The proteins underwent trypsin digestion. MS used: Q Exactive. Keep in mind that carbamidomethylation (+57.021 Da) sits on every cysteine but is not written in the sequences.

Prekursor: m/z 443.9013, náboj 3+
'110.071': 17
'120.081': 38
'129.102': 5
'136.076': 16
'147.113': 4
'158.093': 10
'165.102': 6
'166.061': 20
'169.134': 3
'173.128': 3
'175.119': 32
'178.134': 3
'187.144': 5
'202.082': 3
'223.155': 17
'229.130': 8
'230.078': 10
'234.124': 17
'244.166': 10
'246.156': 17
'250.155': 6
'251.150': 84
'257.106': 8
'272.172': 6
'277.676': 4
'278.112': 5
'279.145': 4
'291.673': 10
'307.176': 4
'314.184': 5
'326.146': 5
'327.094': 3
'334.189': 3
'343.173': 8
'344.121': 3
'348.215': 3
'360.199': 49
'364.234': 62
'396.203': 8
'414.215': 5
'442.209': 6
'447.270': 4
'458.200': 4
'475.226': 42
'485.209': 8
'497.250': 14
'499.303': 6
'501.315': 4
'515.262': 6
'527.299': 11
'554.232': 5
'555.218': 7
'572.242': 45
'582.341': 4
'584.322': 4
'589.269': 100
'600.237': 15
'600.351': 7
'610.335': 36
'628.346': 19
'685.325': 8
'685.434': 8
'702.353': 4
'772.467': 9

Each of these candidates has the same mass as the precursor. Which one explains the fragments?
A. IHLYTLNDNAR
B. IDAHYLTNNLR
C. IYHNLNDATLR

Candidate A, IHLYTLNDNAR. The b and y ions that match come to 10 for A, 1 for B and 2 for C.

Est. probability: 0.99
Fragment annotation: 175.12 (y1); 246.16 (y2); 360.20 (y3); 475.23 (y4); 589.27 (y5); 702.35 (y6); 251.15 (b2); 364.23 (b3); 527.30 (b4); 628.35 (b5); 158.09 (y1-NH3); 229.13 (y2-NH3); 343.17 (y3-NH3); 458.20 (y4-NH3); 572.24 (y5-NH3); 685.33 (y6-NH3); 610.34 (b5-H2O); 223.16 (a2); 499.30 (a4); 600.35 (a5); 202.08 (ND-CO internal); 230.08 (ND internal); 344.12 (NDN internal); 414.22 (HLY internal); 515.26 (HLYT internal); 110.07 (immonium H); 136.08 (immonium Y)